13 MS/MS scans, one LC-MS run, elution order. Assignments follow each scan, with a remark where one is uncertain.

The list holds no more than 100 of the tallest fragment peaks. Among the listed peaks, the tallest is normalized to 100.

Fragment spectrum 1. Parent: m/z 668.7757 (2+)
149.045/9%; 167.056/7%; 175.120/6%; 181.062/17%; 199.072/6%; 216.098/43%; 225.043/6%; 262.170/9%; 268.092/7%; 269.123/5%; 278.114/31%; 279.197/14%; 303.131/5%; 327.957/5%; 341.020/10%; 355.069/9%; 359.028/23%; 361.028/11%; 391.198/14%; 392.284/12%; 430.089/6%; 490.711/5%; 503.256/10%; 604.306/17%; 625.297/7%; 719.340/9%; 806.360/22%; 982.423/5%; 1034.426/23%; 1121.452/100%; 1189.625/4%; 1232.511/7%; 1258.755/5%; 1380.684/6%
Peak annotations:
ion	m/z
y1 +R	175.120
y4 +AQE	503.256
y5 +T	604.306
y6 +D	719.340
y7 +S	806.360
y8 +C[+125.0477]	1034.426
y9 +S	1121.452
b2 +SQ	216.098
b3 +S	303.131
b2-NH3	199.072
Ranked matches:
  SQSC[+125.0477]SDTAQER - 0.90
From protein: E3 ubiquitin-protein ligase RNF169 (RNF169, Q8NCN4)
Protein positions: 290-300

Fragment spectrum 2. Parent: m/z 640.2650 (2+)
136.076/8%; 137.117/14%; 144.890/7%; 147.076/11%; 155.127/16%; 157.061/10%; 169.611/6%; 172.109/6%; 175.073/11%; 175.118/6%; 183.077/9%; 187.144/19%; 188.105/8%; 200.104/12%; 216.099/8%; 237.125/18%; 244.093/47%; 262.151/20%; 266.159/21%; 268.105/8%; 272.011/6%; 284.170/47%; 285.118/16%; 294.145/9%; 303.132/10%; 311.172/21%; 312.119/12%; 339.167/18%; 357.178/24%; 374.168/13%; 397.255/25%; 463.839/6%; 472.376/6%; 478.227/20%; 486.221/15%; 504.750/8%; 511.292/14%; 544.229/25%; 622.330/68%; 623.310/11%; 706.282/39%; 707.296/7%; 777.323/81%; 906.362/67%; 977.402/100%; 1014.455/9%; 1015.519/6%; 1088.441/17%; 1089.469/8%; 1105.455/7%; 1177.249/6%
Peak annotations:
ion	m/z
y1 +R	175.118
y2 +S	262.151
y4 +SE	478.227
y5 +C[+125.0477]	706.282
y6 +A	777.323
y7 +E	906.362
y8 +A	977.402
y9 +Q	1105.455
b2 +SS	175.073
b3 +Q	303.132
b4 +A	374.168
y9-NH3	1088.441
y9-H2O²⁺	544.229
b2-H2O	157.061
b3-H2O	285.118
a2	147.076
int QA-CO	172.109
int SQ-CO	188.105
int QA	200.104
int SQ	216.099
Ranked matches:
  SSQAEAC[+125.0477]SESR - 0.90
From protein: Denticleless protein homolog (DTL, Q9NZJ0)
Protein positions: 538-548

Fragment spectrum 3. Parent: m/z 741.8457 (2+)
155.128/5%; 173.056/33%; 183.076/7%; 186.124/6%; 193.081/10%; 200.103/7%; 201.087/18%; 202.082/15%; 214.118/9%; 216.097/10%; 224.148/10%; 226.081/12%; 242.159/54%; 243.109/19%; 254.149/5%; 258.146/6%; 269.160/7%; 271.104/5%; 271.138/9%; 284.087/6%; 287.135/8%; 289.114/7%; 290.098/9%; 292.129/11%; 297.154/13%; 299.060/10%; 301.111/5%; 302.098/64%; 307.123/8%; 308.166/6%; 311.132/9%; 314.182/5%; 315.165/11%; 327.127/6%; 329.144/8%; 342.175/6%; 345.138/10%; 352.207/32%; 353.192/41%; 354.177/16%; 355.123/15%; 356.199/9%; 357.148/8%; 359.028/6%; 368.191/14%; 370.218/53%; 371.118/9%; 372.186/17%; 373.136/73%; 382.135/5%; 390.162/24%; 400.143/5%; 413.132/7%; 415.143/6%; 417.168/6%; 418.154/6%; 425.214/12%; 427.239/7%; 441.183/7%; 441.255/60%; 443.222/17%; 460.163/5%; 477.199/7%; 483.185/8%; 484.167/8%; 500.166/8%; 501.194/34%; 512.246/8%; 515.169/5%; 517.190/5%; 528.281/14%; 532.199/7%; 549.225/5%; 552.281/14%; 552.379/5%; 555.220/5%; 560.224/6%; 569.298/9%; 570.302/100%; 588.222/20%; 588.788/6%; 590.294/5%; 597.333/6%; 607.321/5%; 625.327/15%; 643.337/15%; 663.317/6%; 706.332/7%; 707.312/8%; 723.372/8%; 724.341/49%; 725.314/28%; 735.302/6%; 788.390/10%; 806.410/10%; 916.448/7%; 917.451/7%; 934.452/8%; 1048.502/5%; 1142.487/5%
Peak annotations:
ion	m/z
y2 +SS	193.081
y3 +N	307.123
y5 +NQ	549.225
b2 +EK(+114.04)	372.186
b3 +A	443.222
b5 +SI	643.337
b6 +Y	806.410
b7 +Q	934.452
b8 +N	1048.502
b9²⁺ +Q	588.788
y3-H2O	289.114
y3-NH3	290.098
y4-H2O	417.168
y4-NH3	418.154
y5-NH3	532.199
b2-H2O	354.177
b3-H2O	425.214
b4-H2O	512.246
b5-H2O	625.327
b6-H2O	788.390
b7-H2O	916.448
b7-H2O iso1	917.451
Ranked matches:
  EK(+114.04)ASIYQNQNSS - 0.99
Precursor error: +1.5 ppm
Matched intensity: 15%
From protein: Zinc finger protein ubi-d4 (DPF2, Q92785)
Protein positions: 380-391

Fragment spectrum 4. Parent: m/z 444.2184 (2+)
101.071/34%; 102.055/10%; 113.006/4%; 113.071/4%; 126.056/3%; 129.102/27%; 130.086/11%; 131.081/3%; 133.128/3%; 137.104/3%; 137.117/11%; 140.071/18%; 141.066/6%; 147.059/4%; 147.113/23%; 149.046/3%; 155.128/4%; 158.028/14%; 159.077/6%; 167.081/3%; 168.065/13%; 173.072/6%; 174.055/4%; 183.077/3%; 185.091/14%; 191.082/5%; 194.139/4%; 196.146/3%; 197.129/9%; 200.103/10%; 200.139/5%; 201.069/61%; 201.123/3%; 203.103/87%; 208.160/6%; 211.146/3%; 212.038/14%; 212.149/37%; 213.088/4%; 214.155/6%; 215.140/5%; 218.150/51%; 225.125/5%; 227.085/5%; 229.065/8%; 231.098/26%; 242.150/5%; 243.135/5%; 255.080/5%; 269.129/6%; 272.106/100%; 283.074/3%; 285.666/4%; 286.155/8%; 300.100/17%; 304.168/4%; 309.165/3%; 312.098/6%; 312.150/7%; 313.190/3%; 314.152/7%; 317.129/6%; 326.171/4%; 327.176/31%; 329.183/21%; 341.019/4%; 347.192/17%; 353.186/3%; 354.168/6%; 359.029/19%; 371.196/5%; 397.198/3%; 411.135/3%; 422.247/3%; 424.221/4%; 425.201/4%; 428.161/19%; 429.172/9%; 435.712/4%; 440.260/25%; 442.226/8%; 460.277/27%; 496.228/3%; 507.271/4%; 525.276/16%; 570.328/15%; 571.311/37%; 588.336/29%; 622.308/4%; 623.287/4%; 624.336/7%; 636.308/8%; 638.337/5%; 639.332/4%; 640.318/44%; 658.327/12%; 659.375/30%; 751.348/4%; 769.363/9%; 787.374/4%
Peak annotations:
ion	m/z
y1 +K	147.113
y2 +A	218.150
y3 +E	347.192
y4 +I	460.277
y5 +Q	588.336
y6 +A	659.375
b2 +C[+125.0477]A	300.100
b3 +Q	428.161
y1-H2O	129.102
y1-NH3	130.086
y2-H2O	200.139
y2-NH3	201.123
y3-H2O	329.183
y5-H2O	570.328
y5-NH3	571.311
y5-H2O²⁺	285.666
y5-NH3²⁺	286.155
b3-NH3	411.135
a1	201.069
a2	272.106
int QIE	371.196
Q immonium	101.071
E immonium	102.055
Ranked matches:
  C[+125.0477]AQIEAK - 0.90
From protein: Nucleosome assembly protein 1-like 1 (NAP1L1, P55209)
Protein positions: 88-94

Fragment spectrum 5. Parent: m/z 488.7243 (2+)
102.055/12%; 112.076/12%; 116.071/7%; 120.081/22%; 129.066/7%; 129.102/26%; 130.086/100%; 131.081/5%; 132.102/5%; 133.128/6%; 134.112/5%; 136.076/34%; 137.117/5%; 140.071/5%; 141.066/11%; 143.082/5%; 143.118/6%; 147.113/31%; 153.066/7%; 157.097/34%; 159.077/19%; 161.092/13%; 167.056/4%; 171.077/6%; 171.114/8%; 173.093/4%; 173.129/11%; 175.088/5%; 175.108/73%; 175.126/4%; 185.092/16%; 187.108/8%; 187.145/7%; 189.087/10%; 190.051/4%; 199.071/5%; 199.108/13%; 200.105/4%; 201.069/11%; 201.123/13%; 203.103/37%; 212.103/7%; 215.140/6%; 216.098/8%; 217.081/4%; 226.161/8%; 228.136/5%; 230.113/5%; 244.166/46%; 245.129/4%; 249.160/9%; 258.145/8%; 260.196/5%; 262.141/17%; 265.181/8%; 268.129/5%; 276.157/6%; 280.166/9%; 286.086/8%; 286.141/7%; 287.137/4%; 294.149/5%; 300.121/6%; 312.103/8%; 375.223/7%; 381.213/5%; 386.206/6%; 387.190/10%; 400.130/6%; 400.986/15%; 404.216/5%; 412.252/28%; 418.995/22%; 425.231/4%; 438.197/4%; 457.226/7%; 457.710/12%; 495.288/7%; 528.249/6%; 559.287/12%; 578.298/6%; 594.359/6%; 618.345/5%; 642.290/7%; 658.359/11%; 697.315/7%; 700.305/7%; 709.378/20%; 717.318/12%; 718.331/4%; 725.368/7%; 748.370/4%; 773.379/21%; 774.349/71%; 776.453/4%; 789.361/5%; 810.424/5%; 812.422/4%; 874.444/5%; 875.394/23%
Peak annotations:
ion	m/z
y1 +K	147.113
y2 +D	262.141
y3 +L	375.223
y5 +C[+125.0477]N	717.318
y6 +G	774.349
y7 +T	875.394
y7²⁺	438.197
b2 +TT	203.103
y1-H2O	129.102
y1-NH3	130.086
y5-NH3	700.305
b2-H2O	185.092
a2	175.108
int GC[+125.0477]N	400.130
Ranked matches:
  TTGC[+125.0477]NLDK - 0.90
From protein: Nuclear factor of activated T-cells 5 (NFAT5, O94916)
Protein positions: 577-584

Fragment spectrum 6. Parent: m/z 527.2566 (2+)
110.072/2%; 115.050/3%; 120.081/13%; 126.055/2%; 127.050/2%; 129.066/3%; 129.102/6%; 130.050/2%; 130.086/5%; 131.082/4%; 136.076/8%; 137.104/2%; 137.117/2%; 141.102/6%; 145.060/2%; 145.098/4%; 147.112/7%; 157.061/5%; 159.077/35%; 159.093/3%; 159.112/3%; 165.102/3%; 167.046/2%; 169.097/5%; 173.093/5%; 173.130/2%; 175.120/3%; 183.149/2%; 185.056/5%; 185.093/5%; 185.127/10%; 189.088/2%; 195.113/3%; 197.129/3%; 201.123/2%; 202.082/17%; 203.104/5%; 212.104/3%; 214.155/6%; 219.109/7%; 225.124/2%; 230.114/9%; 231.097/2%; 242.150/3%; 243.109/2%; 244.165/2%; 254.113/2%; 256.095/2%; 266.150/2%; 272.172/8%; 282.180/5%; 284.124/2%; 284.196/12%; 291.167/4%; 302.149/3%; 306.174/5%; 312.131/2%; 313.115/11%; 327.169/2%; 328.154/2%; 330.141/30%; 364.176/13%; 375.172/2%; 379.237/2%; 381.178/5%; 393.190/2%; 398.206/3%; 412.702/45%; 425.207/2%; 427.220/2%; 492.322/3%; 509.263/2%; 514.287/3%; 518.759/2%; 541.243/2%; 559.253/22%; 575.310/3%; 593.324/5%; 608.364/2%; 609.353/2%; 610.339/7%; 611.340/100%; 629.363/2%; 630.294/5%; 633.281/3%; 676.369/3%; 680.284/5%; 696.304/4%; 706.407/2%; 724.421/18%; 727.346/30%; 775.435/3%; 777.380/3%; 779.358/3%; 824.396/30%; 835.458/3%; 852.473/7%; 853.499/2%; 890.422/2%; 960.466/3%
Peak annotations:
ion	m/z
y1 +K	147.112
y2 +C[+125.0477]	375.172
y4 +PS	559.253
y5 +A	630.294
y6 +P	727.346
y6²⁺	364.176
y7 +P	824.396
y7²⁺	412.702
b2 +TG	159.077
b3 +A	230.114
b4 +P	327.169
y1-H2O	129.102
y1-NH3	130.086
y4-H2O	541.243
b3-H2O	212.104
a2	131.082
int APP	266.150
Ranked matches:
  TGAPPAPSC[+125.0477]K - 0.90
From protein: RNA exonuclease 1 homolog (REXO1, Q8N1G1)
Protein positions: 381-390

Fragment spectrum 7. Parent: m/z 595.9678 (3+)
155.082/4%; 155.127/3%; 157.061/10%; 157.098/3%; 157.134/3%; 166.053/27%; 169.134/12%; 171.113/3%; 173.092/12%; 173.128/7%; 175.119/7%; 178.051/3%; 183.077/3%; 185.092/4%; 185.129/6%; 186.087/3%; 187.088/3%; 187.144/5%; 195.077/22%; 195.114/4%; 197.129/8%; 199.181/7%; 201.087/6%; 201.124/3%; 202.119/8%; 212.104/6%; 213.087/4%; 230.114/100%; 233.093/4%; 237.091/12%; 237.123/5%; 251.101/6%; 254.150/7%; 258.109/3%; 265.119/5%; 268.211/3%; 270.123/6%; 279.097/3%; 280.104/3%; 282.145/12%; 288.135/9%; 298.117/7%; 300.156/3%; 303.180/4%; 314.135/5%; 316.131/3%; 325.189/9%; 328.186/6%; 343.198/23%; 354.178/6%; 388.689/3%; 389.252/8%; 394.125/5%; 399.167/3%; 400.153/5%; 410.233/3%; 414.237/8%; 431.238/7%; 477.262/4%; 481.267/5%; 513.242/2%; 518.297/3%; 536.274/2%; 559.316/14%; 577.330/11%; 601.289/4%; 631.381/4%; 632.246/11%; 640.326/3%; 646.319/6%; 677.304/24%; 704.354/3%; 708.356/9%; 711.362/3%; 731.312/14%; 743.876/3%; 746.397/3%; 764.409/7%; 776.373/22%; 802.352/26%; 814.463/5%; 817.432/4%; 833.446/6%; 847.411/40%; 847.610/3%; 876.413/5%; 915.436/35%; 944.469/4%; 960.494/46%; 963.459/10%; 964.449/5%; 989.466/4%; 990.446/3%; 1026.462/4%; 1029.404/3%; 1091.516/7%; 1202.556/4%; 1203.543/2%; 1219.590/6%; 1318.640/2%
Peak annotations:
ion	m/z
y2 +KK(+114.04)	389.252
y3 +E	518.297
y4 +L	631.381
y5 +D	746.397
y6 +S	833.446
y8 +EE	1091.516
y9 +Q	1219.590
y10 +V	1318.640
y11²⁺ +P	708.356
y12²⁺ +A	743.876
b2 +EA	201.087
b3 +V	300.156
y7-H2O	944.469
y9-NH3	1202.556
y9-H2O²⁺	601.289
b2-H2O	183.077
b3-H2O	282.145
a2	173.092
Ranked matches:
  EAVAPVQEESDLEKK(+114.04) - 0.50
  EAVAPVQEESDLEK(+114.04)K - 0.40
The peaks do not settle the modification site.
From protein: Cytoplasmic dynein 1 intermediate chain 2 (DYNC1I2, Q13409)
Protein positions: 42-56

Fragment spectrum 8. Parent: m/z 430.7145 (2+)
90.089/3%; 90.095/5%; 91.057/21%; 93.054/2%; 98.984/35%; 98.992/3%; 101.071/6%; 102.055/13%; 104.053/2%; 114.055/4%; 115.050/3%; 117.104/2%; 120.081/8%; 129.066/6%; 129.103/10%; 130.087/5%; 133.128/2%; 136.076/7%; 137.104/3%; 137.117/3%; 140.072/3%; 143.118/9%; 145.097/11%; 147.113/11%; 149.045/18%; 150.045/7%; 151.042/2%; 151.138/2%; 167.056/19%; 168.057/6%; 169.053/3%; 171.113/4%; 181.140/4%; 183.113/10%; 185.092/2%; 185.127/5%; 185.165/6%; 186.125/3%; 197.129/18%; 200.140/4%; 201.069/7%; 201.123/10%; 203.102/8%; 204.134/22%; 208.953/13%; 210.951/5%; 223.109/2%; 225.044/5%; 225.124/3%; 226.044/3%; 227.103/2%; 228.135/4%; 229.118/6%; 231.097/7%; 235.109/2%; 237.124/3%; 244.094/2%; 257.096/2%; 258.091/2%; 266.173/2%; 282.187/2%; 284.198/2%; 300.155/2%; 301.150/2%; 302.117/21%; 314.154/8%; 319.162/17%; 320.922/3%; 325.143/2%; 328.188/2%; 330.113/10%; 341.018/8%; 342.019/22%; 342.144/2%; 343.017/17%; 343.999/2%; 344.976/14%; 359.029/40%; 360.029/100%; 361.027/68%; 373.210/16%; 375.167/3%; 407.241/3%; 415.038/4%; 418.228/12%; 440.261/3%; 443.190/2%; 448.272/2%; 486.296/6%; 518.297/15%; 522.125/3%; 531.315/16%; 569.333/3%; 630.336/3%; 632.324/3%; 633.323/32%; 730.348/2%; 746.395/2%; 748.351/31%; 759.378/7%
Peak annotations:
ion	m/z
y1 +K	147.113
y2 +G	204.134
y3 +D	319.162
y4 +V	418.228
y5 +L	531.315
y6 +C[+125.0477]	759.378
b2 +TC[+125.0477]	330.113
y1-H2O	129.103
y1-NH3	130.087
y2-H2O	186.125
y3-H2O	301.150
a2	302.117
Ranked matches:
  TC[+125.0477]LVDGK - 0.45
  TC[+125.0477]IVDGK - 0.45
Leucine and isoleucine cannot be told apart here.

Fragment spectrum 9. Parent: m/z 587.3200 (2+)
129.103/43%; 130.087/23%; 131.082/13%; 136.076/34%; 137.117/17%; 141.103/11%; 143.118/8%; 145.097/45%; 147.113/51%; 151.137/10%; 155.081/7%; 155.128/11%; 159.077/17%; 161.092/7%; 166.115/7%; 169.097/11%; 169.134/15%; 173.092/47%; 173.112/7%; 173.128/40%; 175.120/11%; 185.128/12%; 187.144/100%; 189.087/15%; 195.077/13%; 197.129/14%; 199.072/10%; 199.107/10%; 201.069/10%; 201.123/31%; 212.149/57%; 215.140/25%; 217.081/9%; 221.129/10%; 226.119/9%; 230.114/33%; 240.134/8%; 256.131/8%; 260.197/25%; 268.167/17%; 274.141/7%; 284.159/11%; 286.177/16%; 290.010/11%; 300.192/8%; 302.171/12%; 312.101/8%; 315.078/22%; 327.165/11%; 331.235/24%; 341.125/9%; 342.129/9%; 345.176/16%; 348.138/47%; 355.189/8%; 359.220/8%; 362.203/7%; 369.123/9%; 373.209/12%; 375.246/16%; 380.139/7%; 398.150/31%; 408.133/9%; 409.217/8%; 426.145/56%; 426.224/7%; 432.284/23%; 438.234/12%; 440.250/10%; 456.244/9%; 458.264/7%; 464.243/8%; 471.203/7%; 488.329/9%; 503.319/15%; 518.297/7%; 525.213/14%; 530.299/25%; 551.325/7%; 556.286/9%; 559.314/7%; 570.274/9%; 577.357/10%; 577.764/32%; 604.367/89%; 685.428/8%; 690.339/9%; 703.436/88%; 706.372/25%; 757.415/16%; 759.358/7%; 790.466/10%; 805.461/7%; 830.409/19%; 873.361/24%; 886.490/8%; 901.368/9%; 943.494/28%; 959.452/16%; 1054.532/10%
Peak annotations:
ion	m/z
y1 +K	147.113
y2 +L	260.197
y3 +A	331.235
y4 +T	432.284
y5 +A	503.319
y6 +T	604.367
y7 +V	703.436
b2 +C[+125.0477]K[+114.0429]	471.203
b3 +V	570.274
y1-H2O	129.103
y1-NH3	130.087
y7-H2O	685.428
a1	201.069
int TAT-H2O	256.131
int TAL-H2O	268.167
int TAT	274.141
int TAL	286.177
int TATA	345.176
int VTAT	373.209
Ranked matches:
  C[+125.0477]K[+114.0429]VTATALK - 0.90
From protein: Pre-rRNA-processing protein TSR2 homolog (TSR2, Q969E8)
Protein positions: 120-128

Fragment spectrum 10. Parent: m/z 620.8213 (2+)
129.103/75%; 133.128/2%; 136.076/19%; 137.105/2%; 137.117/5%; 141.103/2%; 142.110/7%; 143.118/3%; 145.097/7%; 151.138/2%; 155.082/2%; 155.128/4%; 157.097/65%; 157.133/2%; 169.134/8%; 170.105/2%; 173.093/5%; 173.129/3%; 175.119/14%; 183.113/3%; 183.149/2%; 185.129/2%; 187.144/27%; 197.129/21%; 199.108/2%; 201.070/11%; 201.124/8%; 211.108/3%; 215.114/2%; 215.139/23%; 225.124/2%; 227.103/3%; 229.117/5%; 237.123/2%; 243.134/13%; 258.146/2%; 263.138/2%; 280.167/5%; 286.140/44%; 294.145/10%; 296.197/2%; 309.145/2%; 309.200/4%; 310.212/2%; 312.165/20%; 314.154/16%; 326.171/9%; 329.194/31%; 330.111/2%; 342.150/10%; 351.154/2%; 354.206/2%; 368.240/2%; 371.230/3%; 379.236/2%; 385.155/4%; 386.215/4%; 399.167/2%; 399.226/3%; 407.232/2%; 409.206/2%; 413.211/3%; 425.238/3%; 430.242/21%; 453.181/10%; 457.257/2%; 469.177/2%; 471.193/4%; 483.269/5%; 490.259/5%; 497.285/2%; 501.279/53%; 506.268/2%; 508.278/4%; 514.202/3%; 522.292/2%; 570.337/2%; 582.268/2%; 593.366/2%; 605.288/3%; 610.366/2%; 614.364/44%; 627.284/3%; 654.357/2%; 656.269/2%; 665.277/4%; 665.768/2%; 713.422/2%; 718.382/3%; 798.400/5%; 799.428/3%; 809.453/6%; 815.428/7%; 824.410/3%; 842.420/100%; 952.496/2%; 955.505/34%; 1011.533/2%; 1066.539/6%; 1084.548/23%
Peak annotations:
ion	m/z
y1 +R	175.119
y3 +PG	329.194
y4 +T	430.242
y5 +A	501.279
y6 +I	614.364
y7 +C[+125.0477]	842.420
y8 +I	955.505
y9 +E	1084.548
b2 +GV	157.097
b3 +E	286.140
b4 +I	399.226
b5 +C[+125.0477]	627.284
y2-NH3	215.114
y3-NH3	312.165
y4-NH3	413.211
y5-H2O	483.269
y7-H2O	824.410
a2	129.103
a3	258.146
a4	371.230
int AT-CO	145.097
int PG	155.082
int IA-CO	157.133
int AT	173.093
int IA	185.129
int TP	199.108
int VE-CO	201.124
int VE-H2O	211.108
int EI-CO	215.139
int EI-H2O	225.124
int VE	229.117
int EI	243.134
int IC[+125.0477]-CO	314.154
int IC[+125.0477]	342.150
int EIC[+125.0477]-H2O	453.181
int EIC[+125.0477]	471.193
Ranked matches:
  GVEIC[+125.0477]IATPGR - 0.90

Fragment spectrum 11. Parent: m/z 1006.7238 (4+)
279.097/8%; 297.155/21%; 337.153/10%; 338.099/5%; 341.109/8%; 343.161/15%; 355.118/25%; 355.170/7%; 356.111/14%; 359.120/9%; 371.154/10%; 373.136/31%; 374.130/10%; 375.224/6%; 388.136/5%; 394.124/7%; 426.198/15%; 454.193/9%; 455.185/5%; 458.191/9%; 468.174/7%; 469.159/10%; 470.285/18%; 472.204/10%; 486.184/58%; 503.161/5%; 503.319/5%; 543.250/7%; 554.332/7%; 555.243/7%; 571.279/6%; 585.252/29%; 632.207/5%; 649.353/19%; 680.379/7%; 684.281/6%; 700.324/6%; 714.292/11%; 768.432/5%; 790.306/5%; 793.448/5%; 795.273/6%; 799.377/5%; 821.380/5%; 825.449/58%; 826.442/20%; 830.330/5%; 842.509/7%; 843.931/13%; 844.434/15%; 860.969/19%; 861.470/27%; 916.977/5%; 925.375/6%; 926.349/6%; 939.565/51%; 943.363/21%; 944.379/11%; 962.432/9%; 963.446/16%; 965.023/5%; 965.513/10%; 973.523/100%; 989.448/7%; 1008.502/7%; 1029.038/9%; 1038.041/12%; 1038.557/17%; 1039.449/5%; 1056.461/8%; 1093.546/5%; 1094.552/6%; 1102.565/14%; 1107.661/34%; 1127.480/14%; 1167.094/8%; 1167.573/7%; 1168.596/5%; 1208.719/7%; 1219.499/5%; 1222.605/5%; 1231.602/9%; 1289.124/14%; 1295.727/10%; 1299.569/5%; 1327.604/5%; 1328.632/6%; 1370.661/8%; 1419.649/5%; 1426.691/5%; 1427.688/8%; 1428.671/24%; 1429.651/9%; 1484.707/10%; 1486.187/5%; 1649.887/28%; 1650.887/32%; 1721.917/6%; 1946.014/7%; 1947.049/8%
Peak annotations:
ion	m/z
y3 +DIK	375.224
y4 +K	503.319
y6 +PK(+114.04)	842.509
y7 +P	939.565
y7²⁺	470.285
y9 +PA	1107.661
y9²⁺	554.332
y10 +T	1208.719
y11 +S	1295.727
y14 +PQE	1649.887
y14²⁺	825.449
y15²⁺ +A	860.969
y17 +PQ	1946.014
y17²⁺	973.523
y17³⁺	649.353
y18²⁺ +E	1038.041
y19²⁺ +E	1102.565
y20²⁺ +E	1167.094
y21²⁺ +E	1231.602
y22²⁺ +D	1289.124
y23²⁺ +Y	1370.661
y25²⁺ +LD	1484.707
b3 +(+42.01)-AEQ	371.154
b4 +D	486.184
b5 +V	585.252
b6 +E	714.292
b8 +ND	943.363
b9 +L	1056.461
y17-NH3²⁺	965.023
y18-H2O²⁺	1029.038
y19-H2O²⁺	1093.546
y21-H2O²⁺	1222.605
y24-NH3²⁺	1419.649
b4-H2O	468.174
b4-NH3	469.159
b8-NH3	926.349
a3	343.161
a4	458.191
int DY	279.097
int PQA	297.155
int END-H2O	341.109
int END	359.120
int EQD	373.136
int EEE	388.136
int DYD	394.124
int EPQA	426.198
int EQDV	472.204
int DEEE	503.161
y15²⁺ iso1	861.470
y14 iso1	1650.887
Ranked matches:
  (+42.01)-AEQDVENDLLDYDEEEEPQAPQESTPAPPK(+114.04)KDIK - 0.95
  (+42.01)-AEQDVENDLLDYDEEEEPQAPQESTPAPPKK(+114.04)DIK - 0.05
The peaks do not settle the modification site.
Precursor error: +6.7 ppm
Matched intensity: 67%
From protein: ATP-dependent RNA helicase DDX39A (DDX39A, O00148)
Protein positions: 2-35

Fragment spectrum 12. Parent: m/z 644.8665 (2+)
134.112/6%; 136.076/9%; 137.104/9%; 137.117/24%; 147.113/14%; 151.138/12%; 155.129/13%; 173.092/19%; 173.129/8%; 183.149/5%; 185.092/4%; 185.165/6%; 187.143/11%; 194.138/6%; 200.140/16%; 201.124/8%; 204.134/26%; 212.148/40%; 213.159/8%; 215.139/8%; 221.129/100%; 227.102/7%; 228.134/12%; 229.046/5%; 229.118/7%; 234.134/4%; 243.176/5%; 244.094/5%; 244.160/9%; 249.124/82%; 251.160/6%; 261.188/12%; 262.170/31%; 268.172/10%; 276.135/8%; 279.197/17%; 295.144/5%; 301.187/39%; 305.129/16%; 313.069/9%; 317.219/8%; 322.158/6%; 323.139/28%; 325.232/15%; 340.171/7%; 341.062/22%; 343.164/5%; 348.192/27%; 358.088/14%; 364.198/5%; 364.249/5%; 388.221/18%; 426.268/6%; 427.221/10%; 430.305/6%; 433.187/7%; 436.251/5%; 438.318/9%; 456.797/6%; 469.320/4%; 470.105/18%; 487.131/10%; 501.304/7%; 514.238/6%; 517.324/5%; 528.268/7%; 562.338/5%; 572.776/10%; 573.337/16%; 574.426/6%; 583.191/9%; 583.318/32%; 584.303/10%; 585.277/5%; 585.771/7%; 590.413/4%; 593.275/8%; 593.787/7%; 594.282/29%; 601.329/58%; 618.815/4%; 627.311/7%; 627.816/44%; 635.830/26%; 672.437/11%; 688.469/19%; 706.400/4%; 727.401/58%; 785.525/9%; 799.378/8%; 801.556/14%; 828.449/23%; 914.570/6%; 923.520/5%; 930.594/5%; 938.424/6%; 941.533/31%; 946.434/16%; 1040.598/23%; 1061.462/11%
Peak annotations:
ion	m/z
y1 +K	147.113
y2 +G	204.134
y3 +P	301.187
y4 +S	388.221
y5 +L	501.304
y7 +PE	727.401
y7²⁺	364.198
y8 +T	828.449
y9 +L	941.533
y10 +V	1040.598
b2 +TF	249.124
b3 +V	348.192
y9-H2O	923.520
a2	221.129
int PELS	427.221
Ranked matches:
  TFVLTPELSPGK - 0.90
Precursor error: +8.5 ppm
Matched intensity: 32%
From protein: Mdm2-binding protein (MTBP, Q96DY7)
Protein positions: 631-642

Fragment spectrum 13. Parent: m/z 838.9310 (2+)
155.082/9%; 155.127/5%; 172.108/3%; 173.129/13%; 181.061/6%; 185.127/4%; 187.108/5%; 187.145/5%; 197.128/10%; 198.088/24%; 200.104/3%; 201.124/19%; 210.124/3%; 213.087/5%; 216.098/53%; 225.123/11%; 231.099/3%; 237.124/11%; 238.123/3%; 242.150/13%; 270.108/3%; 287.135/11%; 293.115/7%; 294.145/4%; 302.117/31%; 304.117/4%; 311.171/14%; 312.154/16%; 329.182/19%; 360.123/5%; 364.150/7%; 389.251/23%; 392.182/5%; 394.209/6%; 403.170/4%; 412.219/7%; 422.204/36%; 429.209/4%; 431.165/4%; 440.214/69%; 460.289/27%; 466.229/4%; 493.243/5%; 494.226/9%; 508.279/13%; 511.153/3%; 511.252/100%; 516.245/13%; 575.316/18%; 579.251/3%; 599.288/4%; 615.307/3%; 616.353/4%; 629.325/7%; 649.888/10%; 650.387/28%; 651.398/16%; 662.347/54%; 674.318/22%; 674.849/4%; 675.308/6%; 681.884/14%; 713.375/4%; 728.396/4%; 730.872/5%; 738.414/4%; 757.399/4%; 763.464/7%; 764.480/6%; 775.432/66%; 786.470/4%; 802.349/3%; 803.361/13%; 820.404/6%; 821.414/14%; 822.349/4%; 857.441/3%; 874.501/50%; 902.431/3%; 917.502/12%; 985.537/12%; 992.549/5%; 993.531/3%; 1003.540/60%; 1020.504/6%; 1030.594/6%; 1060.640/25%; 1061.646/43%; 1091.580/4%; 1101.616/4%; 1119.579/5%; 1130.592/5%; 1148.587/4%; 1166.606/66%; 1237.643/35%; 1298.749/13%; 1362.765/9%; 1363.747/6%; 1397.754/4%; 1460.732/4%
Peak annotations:
ion	m/z
y2 +K(+114.04)K	389.251
y3 +A	460.289
y4 +D	575.316
y5 +S	662.347
y6 +L	775.432
y7 +V	874.501
y8 +E	1003.540
y9 +Y	1166.606
y10 +A	1237.643
b2 +(-17.03)-QI	225.123
b3 +S	312.154
b4 +Q	440.214
b5 +A	511.252
b6 +Y	674.318
b7 +E	803.361
b8 +V	902.431
y8-H2O	985.537
y9-H2O	1148.587
y11-NH3²⁺	674.849
b3-H2O	294.145
b4-H2O	422.204
b5-H2O	493.243
b5-NH3	494.226
a2	197.128
a4	412.219
int QA-CO	172.108
int IS-CO	173.129
int SQ-H2O	198.088
int QA	200.104
int IS	201.124
int SQ	216.098
int SQA	287.135
int YE	293.115
int ISQ-H2O	311.171
int ISQ	329.182
int AYE	364.150
int YEV	392.182
int DAK(+114.04)	429.209
int SDAK(+114.04)	516.245
Ranked matches:
  (-17.03)-QISQAYEVLSDAK(+114.04)K - 0.85
  (-17.03)-QISQAYEVLSDAKK(+114.04) - 0.10
The peaks do not settle the modification site.
Precursor error: +3.4 ppm
Matched intensity: 66%
From protein: DnaJ homolog subfamily A member 1 (DNAJA1, P31689)
Protein positions: 47-60

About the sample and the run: This one is from Homo sapiens. Sample details: strain: HAP1; material: cells; dose: 5 µM; time: 4 hours; extract: diGly (ubiquitin remnant) peptide enrichment. Peptides were produced with trypsin as the protease. These are HCD spectra acquired on Q Exactive Plus.